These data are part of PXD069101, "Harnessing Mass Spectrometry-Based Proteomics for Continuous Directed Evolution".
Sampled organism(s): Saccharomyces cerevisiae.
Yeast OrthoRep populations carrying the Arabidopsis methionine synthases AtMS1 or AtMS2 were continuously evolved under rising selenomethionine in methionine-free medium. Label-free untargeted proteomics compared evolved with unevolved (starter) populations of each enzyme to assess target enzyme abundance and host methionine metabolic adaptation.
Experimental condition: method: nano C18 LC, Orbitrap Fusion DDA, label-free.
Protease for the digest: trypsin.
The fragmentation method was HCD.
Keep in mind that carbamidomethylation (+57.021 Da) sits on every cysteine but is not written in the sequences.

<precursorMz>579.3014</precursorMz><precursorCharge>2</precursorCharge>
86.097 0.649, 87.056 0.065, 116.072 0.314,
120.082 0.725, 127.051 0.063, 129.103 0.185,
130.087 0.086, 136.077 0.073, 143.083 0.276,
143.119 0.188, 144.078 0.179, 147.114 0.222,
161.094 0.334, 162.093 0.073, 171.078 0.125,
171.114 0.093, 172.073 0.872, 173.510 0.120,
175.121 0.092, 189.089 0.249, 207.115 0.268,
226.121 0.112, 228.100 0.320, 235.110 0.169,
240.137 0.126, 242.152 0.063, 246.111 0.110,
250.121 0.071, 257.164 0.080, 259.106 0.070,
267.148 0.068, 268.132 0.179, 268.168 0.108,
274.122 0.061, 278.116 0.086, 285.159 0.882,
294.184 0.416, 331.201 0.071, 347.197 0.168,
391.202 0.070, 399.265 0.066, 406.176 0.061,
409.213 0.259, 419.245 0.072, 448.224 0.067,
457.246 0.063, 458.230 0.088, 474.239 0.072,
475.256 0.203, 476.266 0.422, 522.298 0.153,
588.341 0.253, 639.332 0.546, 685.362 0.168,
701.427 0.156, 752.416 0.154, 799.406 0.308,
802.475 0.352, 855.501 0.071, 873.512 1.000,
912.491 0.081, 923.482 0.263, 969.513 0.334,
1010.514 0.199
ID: STGLNYIDFK, almost certain, 99%
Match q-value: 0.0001 | Source protein: Imidazole glycerol phosphate synthase hisHF (HIS7, P33734) | Protein positions: 99-108 | Precursor neutral mass: 1156.588 Da | Residues the ladder does not order: S1-T2
Fragment matches: 86.097: Imm-L/I, 87.056: Imm-N, 120.082: Imm-F, 129.103: y1-H2O, 130.087: y1-NH3, 136.077: Imm-Y, 147.114: y1, 161.094: a2, 171.078: b2-H2O, 189.089: b2, 228.100: b3-H2O, 246.111: b3, 285.159: GLN internal, 294.184: y2, 391.202: y3-H2O, 409.213: y3, 448.224: GLNY internal, 522.298: y4, 685.362: y5, 799.406: y6, 912.491: y7, 969.513: y8